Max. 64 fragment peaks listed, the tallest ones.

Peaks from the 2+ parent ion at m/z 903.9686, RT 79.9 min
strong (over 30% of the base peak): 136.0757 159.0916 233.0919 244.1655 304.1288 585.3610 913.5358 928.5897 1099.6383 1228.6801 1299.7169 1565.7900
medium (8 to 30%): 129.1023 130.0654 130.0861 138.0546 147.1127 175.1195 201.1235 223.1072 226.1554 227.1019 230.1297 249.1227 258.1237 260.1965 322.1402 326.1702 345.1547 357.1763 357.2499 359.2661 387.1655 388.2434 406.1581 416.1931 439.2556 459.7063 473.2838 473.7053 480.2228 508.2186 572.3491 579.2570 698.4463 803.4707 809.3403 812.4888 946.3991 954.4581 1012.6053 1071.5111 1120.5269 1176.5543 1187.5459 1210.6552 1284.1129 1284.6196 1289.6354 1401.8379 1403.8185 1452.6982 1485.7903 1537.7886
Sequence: YSAWAESVTNLPQ[+0.9840]VIK, probability 0.98
Molecular formula: C83H127N19O26; Theoretical neutral mass: 1805.9200 Da; Explained intensity: 63%; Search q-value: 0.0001; Stretches of unproven order: Y1-A3, P12-Q13
Peaks accounted for: y1 at 147.1127; y2 at 260.1965; y3 at 359.2661; y5 at 585.3610; y6 at 698.4463; y7 at 812.4888; y8 at 913.5358; y9 at 1012.6053; y10 at 1099.6383; y11 at 1228.6801; y12 at 1299.7169; y13 at 1485.7903; b3 at 322.1402; b4 at 508.2186; b5 at 579.2570; y1-H2O at 129.1023; y1-NH3 at 130.0861; b2-H2O at 233.0919; b3-H2O at 304.1288; a2 at 223.1072; a4 at 480.2228; VT internal at 201.1235; PQ[+0.9840] internal at 227.1019; AW-CO internal at 230.1297; AW internal at 258.1237; PQ[+0.9840]V internal at 326.1702; SAW internal at 345.1547; WAE internal at 387.1655; SAWA internal at 416.1931; LPQ[+0.9840]V internal at 439.2556; Y immonium at 136.0757; W immonium at 159.0916

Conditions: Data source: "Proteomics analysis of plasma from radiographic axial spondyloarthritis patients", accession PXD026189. The sample originates from Homo sapiens. Plasma depleted of six abundant proteins (Hu6 affinity cartridge), short SDS-PAGE migration, single band excised, trypsin digestion, label-free LC-MS/MS on Q Exactive HF. The sample: material: depleted plasma; treatment: adalimumab; clinical group: axial spondyloarthritis, non-responder. Proteins were subjected to digestion with trypsin. Data were collected on Q Exactive HF.